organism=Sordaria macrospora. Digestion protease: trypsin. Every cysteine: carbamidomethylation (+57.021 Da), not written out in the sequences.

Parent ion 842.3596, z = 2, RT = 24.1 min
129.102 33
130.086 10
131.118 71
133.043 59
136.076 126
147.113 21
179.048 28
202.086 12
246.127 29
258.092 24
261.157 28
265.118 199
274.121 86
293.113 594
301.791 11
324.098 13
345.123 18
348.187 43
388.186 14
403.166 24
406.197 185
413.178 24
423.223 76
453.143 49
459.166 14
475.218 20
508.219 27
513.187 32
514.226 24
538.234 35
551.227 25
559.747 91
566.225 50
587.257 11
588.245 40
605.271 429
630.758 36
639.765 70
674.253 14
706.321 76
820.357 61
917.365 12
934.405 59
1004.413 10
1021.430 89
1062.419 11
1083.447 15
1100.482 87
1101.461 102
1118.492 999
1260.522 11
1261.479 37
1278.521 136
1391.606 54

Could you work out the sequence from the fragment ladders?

The precursor ion (m/z 842.3596, charge 2+) has a neutral mass of 1682.705 Da.

Stepping through the y ions from the C-terminus, beginning from water plus a proton (19.018):
y1 147.113: +128.095 = K
y2 261.157: +114.044 = N
y3 348.187: +87.030 = S
y4 508.219: +160.032 = C(+57.02)
y5 605.271: +97.052 = P
y6 706.321: +101.050 = T
y7 820.357: +114.036 = N
y8 934.405: +114.048 = N
y9 1021.430: +87.025 = S
y10 1118.492: +97.062 = P
y11 1278.521: +160.029 = C(+57.02)
y12 1391.606: +113.085 = L/I
How far from the last y ion to MH+? 292.11 = a mass that would fit E + Y

b ladder from the N-terminus, baseline proton = 1.007:
b2 293.113: +292.106 = a mass that would fit E + Y
b3 406.197: +113.084 = L/I
b4 566.225: +160.028 = C(+57.02)

From these steps alone: (292.106 Da)LCPSNNTPCSNK. L stands for leucine or isoleucine, which have the same mass.

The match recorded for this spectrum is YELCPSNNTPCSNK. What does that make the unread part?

292.106 = YE (calculated 292.106)
Calculated mass 1682.703 Da; observed 1682.705 Da.

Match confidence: 99%
Matched peaks: 147.113 y1+, 261.157 y2+, 348.187 y3+, 508.219 y4+, 605.271 y5+, 706.321 y6+, 820.357 y7+, 934.405 y8+, 1021.430 y9+, 1118.492 y10+, 559.747 y10++, 1278.521 y11+, 639.765 y11++, 1391.606 y12+, 293.113 b2+, 406.197 b3+, 566.225 b4+, 129.102 y1-H2O+, 130.086 y1-NH3+, 587.257 y5-H2O+, 588.245 y5-NH3+, 1004.413 y9-NH3+, 1100.482 y10-H2O+, 1101.461 y10-NH3+, 1260.522 y11-H2O+, 1261.479 y11-NH3+, 630.758 y11-H2O++, 388.186 b3-H2O+, 1062.419 b9-NH3+, 265.118 a2+, 538.234 a4+, 246.127 internal-LC-CO, 258.092 internal-CP, 274.121 internal-LC, 345.123 internal-CPS, 403.166 internal-ELC, 413.178 internal-PSNN, 459.166 internal-CPSN, 514.226 internal-PSNNT, 133.043 imm(C(cam)), 136.076 imm(Y)